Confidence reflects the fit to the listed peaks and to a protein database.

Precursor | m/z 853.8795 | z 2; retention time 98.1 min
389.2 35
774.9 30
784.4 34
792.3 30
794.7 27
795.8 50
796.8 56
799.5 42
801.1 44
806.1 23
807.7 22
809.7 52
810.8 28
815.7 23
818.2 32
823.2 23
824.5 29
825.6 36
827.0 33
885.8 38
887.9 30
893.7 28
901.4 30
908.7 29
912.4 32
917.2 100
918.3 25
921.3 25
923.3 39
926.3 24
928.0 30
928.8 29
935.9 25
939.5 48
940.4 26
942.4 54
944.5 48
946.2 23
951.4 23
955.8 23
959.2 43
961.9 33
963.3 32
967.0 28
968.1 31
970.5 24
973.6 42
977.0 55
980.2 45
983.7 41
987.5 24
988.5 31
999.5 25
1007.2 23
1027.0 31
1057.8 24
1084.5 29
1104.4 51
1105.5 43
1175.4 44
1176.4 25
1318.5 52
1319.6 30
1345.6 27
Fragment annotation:
mz,ion
389.2,y4
987.5,b9
1084.5,b10
1104.4,y10
1105.5,y10+i
1175.4,y11
1176.4,y11+i
1318.5,b12
1319.6,b12+i
1345.6,y13
Proposed sequence: DFVGIASC(cam)HPSFPDSA
Estimated confidence: probable, 90%
Formula: C75H107N19O25S
Precursor error: +2.2 ppm
Explained intensity: 16%
Backbone bonds with an ion: 6 of 15
Neutral mass: 1705.744 Da

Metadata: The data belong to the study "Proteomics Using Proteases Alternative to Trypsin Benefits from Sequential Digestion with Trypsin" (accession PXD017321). Species of origin: Schizosaccharomyces pombe OY26. Recorded for this sample: strain: oy26; material: whole cell lysate; extract: in-gel digest with AspN. Digestion was done with Asp-N. These are CID spectra acquired on LTQ Orbitrap Elite. The fragment scans are low resolution (about ±0.5 m/z).